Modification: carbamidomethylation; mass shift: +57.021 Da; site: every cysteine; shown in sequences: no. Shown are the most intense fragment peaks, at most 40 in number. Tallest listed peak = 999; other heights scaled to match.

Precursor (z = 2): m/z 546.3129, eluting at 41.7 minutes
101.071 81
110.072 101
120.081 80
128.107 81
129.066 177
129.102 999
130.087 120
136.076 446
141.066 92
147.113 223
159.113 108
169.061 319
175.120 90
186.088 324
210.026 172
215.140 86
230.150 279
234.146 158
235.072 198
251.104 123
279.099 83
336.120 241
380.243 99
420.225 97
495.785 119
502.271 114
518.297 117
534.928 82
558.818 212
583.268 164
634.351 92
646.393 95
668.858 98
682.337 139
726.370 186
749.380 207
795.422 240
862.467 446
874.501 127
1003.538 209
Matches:
- TKIDTLWSK, 90%
Elemental formula: C50H82N12O15
Calculated mass: 1090.6023 Da
Precursor error: +8.2 ppm
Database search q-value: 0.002
Protein match: Extracellular solute-binding protein (KB449_06045, A0ABT6TDU5)
Position in protein: 517-525
Neutral mass: 1090.611 Da
Order taken from the database: T5-L6
Marked peaks:
101.071 81 ?
110.072 101 ?
120.081 80 ?
128.107 81 ?
129.066 177 ?
129.102 999 y1-H2O
130.087 120 y1-NH3
136.076 446 ?
141.066 92 ?
147.113 223 y1
159.113 108 ?
169.061 319 ?
175.120 90 ?
186.088 324 ?
210.026 172 ?
215.140 86 ?
230.150 279 b2
234.146 158 y2
235.072 198 ?
251.104 123 ?
279.099 83 ?
336.120 241 ?
380.243 99 ?
420.225 97 y3
495.785 119 y8²⁺
502.271 114 ?
518.297 117 ?
534.928 82 ?
558.818 212 ?
583.268 164 ?
634.351 92 y5
646.393 95 ?
668.858 98 ?
682.337 139 ?
726.370 186 ?
749.380 207 y6
795.422 240 ?
862.467 446 y7
874.501 127 ?
1003.538 209 ?

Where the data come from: organism=Cohnella sp. The sample: strain: 56 VKM B-36720; genome: JAZDQE000000000; material: culture supernatant (secretome); extract: in-gel tryptic digest. The protease used was trypsin. Acquisition details: instrument Q Exactive HF, fragmentation HCD.